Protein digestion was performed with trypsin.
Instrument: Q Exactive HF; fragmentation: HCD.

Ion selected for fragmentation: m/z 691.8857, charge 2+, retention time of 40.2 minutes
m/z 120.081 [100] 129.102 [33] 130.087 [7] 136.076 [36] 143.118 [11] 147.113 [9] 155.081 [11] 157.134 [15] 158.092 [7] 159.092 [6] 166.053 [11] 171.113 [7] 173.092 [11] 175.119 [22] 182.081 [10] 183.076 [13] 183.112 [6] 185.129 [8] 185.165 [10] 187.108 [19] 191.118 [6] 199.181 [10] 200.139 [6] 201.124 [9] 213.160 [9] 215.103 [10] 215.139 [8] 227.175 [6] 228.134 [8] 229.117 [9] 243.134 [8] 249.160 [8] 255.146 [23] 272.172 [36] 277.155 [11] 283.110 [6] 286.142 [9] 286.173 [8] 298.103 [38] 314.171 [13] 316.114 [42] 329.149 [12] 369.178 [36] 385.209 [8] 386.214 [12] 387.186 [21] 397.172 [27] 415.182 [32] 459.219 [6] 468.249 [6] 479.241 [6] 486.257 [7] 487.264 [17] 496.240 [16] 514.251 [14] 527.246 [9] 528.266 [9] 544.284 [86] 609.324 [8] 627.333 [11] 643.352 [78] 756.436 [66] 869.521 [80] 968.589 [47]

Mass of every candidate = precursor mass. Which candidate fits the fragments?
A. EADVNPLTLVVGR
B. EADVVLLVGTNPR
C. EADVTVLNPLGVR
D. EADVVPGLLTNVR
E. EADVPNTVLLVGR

The answer is B. Count the b and y ions that match: 4 for A, 13 for B, 4 for C, 6 for D and 4 for E.

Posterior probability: 99%
Assigned peaks:
* 158.09 = y(1)-NH3
* 173.09 = a(2)
* 175.12 = y(1)
* 183.08 = b(2)-H2O
* 185.17 = int VL-CO
* 187.11 = int DV-CO
* 199.18 = int LL-CO
* 213.16 = int VL
* 215.10 = int DV
* 227.18 = int LL
* 255.15 = y(2)-NH3
* 272.17 = y(2)
* 286.14 = int ADV
* 298.10 = b(3)-H2O
* 314.17 = int DVV
* 316.11 = b(3)
* 385.21 = int ADVV
* 386.21 = y(3)
* 387.19 = a(4)
* 397.17 = b(4)-H2O
* 415.18 = b(4)
* 486.26 = a(5)
* 487.26 = y(4)
* 496.24 = b(5)-H2O
* 514.25 = b(5)
* 544.28 = y(5)
* 609.32 = b(6)-H2O
* 627.33 = b(6)
* 643.35 = y(6)
* 756.44 = y(7)
* 869.52 = y(8)
* 968.59 = y(9)